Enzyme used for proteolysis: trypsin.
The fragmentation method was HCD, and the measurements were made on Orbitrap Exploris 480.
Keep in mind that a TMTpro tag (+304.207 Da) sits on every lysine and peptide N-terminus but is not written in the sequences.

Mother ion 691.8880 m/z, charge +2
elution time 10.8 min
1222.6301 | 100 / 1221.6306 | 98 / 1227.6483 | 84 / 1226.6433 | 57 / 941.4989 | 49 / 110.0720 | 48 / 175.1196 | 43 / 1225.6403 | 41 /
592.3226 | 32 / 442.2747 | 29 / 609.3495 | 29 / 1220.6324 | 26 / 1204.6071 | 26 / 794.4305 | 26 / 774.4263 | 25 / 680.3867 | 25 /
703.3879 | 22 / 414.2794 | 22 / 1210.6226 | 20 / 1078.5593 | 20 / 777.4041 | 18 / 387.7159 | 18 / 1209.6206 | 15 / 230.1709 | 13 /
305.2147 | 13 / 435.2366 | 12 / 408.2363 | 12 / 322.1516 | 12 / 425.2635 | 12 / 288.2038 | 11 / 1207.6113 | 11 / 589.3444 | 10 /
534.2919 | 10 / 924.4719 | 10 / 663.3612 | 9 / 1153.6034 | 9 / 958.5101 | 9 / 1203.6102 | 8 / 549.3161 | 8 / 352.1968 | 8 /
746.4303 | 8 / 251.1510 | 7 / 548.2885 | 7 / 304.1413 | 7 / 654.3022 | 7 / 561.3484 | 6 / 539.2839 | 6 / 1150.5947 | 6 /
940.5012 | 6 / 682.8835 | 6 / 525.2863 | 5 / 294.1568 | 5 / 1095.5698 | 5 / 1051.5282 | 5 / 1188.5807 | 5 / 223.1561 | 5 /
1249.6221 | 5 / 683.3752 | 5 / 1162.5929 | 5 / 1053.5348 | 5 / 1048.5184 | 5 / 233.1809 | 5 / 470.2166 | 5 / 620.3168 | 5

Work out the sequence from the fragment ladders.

The precursor appears at m/z 691.8880 with charge 2+; its neutral mass is 1381.761 Da.

In the y series, reading runs from the C-terminus and begins at water plus a proton (19.018):
y1 175.1196: +156.1018 = R
y2 288.2038: +113.0842 = L/I
y3 425.2635: +137.0597 = H
y5 609.3495: +184.0860 = possibly P + S
y6 680.3867: +71.0372 = A
y7 794.4305: +114.0438 = N
y8 941.4989: +147.0684 = F
What remains between the final y ion and the whole peptide (MH+)? 441.27 = H with the terminal +304.21

With a proton (1.007) as the starting point, the b ladder from the N-terminus reads:
b1 442.2747: +441.2674 = H with the terminal +304.21
b2 589.3444: +147.0697 = F
b3 703.3879: +114.0435 = N
b4 774.4263: +71.0384 = A
b6 958.5101: +184.0838 = possibly P + S
b7 1095.5698: +137.0597 = H
From the last b ion up to MH+ less water: 269.19 = possibly L/I + R

These steps get as far as HFNA(184.0838 Da)HLR, leaving the gaps open. Each L may be isoleucine.

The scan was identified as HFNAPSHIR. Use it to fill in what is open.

PS weighs 184.085, for the gap of 184.0838.
Calculated mass 1381.754 Da; observed 1381.761 Da.

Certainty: 0.99
Peaks accounted for: imm(H) (110.0720) | y1 (175.1196) | internal-HI-28 (223.1561) | internal-HI (251.1510) | y2 (288.2038) | internal-PSH-18 (304.1413) | cleaved tag (305.2147) | internal-PSH (322.1516) | b4(2+) (387.7159) | y3-17 (408.2363) | a1 (414.2794) | y3 (425.2635) | internal-PSHI (435.2366) | b1 (442.2747) | b7-18(2+) (539.2839) | b7(2+) (548.2885) | a2 (561.3484) | b2 (589.3444) | y5-17 (592.3226) | y5 (609.3495) | y6-17 (663.3612) | y6 (680.3867) | parent-18(2+) (682.8835) | parent-17(2+) (683.3752) | b3 (703.3879) | a4 (746.4303) | b4 (774.4263) | y7-17 (777.4041) | y7 (794.4305) | y8-17 (924.4719) | b6-18 (940.5012) | y8 (941.4989) | b6 (958.5101) | b7 (1095.5698)